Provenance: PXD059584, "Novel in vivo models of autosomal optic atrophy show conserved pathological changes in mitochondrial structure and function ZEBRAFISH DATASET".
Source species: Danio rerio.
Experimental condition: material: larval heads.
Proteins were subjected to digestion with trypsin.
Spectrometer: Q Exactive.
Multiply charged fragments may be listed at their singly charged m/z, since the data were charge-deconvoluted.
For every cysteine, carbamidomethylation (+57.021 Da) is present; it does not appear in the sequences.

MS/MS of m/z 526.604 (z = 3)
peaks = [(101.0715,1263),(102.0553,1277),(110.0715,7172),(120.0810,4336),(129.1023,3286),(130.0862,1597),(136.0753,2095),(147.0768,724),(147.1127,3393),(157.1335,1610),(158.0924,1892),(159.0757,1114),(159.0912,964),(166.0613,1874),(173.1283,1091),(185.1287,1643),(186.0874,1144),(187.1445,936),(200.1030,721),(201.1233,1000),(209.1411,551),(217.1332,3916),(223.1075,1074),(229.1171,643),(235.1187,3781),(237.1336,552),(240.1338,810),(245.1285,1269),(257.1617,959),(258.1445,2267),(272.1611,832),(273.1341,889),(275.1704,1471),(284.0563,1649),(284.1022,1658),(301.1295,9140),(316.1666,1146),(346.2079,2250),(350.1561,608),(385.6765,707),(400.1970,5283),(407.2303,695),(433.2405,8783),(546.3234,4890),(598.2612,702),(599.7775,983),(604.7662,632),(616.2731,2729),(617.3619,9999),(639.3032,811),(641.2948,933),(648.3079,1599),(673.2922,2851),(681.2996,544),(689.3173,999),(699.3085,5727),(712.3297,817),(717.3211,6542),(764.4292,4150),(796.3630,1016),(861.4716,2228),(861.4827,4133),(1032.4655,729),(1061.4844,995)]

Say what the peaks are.
y6 = 617.3619, b2 = 301.1295, y4 = 433.2405, Imm-H = 110.0715, b6 = 717.3211, b6-H2O = 699.3085, b3 = 400.1970, y5 = 546.3234, Imm-F = 120.0810, y7 = 764.4292, y8 = 861.4827, PF-CO internal = 217.1332, y1 = 147.1127, y1-H2O = 129.1023, b5 = 616.2731, y2-NH3 = 258.1445, y3 = 346.2079, Imm-Y = 136.0753, AI internal = 185.1287, AI-CO internal = 157.1335, y1-NH3 = 130.0862, y2 = 275.1704, Imm-E = 102.0553, PF internal = 245.1285, Imm-Q = 101.0715, PFA internal = 316.1666, SA internal = 159.0757, IS-CO internal = 173.1283, b7-H2O = 796.3630, IS internal = 201.1233, y2-H2O = 257.1617, a2 = 273.1341, AIS internal = 272.1611, AQ internal = 200.1030, b5-H2O = 598.2612, b6-H2O^2 = 350.1561, HV internal = 237.1336, HV-CO internal = 209.1411

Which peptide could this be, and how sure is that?
YHVSETPFAISAQK (prob. 99%)

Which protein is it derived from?
NADH dehydrogenase [ubiquinone] 1 beta subcomplex subunit 6 (ndufb6, Q6PBJ6), residues 88 to 101.